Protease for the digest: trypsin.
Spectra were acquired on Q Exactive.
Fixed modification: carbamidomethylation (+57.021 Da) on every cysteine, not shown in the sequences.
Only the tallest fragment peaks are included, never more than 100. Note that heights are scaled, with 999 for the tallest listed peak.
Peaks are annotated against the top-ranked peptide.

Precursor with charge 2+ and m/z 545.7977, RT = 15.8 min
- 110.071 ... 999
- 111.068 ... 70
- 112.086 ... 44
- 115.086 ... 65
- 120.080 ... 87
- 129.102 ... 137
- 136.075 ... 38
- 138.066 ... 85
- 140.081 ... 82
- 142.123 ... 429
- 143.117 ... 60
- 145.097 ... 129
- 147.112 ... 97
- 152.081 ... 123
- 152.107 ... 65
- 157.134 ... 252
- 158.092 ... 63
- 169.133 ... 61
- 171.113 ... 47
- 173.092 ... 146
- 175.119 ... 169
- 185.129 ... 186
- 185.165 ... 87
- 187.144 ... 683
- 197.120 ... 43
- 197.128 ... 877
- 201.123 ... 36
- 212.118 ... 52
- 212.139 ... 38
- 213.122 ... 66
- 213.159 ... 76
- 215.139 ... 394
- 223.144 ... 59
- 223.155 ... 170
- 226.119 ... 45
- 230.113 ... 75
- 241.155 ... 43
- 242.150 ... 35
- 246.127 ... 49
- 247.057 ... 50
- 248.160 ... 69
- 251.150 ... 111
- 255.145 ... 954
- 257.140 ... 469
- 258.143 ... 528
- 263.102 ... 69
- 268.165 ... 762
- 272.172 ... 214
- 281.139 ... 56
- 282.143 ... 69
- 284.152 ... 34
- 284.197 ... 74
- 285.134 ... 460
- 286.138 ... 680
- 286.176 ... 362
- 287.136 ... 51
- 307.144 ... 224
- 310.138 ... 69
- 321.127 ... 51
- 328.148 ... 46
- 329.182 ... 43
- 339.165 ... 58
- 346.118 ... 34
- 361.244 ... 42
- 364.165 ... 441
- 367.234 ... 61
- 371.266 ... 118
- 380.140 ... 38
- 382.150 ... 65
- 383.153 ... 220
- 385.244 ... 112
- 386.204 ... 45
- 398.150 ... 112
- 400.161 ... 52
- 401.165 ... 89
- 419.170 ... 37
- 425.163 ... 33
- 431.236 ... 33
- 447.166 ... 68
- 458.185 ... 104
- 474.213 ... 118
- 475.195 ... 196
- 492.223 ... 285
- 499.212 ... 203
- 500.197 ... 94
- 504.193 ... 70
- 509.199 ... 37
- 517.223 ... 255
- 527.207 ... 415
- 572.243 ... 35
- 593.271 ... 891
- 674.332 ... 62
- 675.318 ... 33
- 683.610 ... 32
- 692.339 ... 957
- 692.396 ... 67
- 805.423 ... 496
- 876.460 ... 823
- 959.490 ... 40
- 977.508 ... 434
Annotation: 129.102 is y1-H2O, 145.097 is internal TA-CO, 147.112 is y1, 157.134 is internal AI-CO, 173.092 is internal TA, 185.129 is internal AI, 185.165 is internal IV-CO, 187.144 is a2, 197.128 is b2-H2O, 201.123 is internal VT, 213.159 is internal IV, 215.139 is b2, 230.113 is internal TQ, 268.165 is b3-H2O, 284.197 is internal AIV, 286.176 is b3, 287.136 is internal TQG, 307.144 is y2, 329.182 is internal VTQ, 346.118 is internal QGC, 364.165 is y3, 385.244 is internal TAIV, 386.204 is internal VTQG, 447.166 is internal TQGC, 474.213 is y4-H2O, 475.195 is y4-NH3, 492.223 is y4, 593.271 is y5, 674.332 is y6-H2O, 675.318 is y6-NH3, 692.339 is y6, 805.423 is y7, 876.460 is y8, 959.490 is y9-H2O, 977.508 is y9
ID: ITAIVTQGCK, probability 0.99
Modified residues: only the fixed ones
Formula: C46H83N13O15S
Calculated monoisotopic mass: 1089.5852 Da
Precursor mass error: -4.0 ppm
Matched intensity: 51%
Cleavages seen: 9 of 9
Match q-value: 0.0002
Precursor neutral mass: 1089.581 Da